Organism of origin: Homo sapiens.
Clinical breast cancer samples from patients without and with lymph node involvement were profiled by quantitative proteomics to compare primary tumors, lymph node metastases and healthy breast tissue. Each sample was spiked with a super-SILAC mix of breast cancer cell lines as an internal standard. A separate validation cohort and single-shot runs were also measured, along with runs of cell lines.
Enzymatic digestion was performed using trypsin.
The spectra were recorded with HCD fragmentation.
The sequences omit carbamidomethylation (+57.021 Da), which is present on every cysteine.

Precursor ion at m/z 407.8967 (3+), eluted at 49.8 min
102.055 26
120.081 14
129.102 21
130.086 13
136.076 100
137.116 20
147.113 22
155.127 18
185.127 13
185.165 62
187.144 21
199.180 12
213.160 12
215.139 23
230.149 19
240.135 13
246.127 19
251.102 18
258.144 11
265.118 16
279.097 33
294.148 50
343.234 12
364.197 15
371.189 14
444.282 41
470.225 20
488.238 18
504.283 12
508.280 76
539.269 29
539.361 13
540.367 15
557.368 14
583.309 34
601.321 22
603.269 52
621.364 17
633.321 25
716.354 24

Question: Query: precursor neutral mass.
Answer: 1220.668 Da, which is the difference m/z − 1.00728 multiplied by 3.

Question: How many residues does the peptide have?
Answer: Its length is 10 residues.

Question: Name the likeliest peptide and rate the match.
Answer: EKETLITIM[Oxidation]K
How sure: 0.99

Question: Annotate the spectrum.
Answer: 102.055 (a1) | 129.102 (y1-H2O) | 130.086 (y1-NH3) | 147.113 (y1) | 230.149 (a2) | 240.135 (b2-H2O) | 246.127 (y4-NH3++) | 258.144 (b2) | 294.148 (y2) | 343.234 (y3-CH4SO) | 444.282 (y4-CH4SO) | 470.225 (b4-H2O) | 488.238 (b4) | 508.280 (y4) | 557.368 (y5-CH4SO) | 583.309 (b5-H2O) | 601.321 (b5) | 621.364 (y5)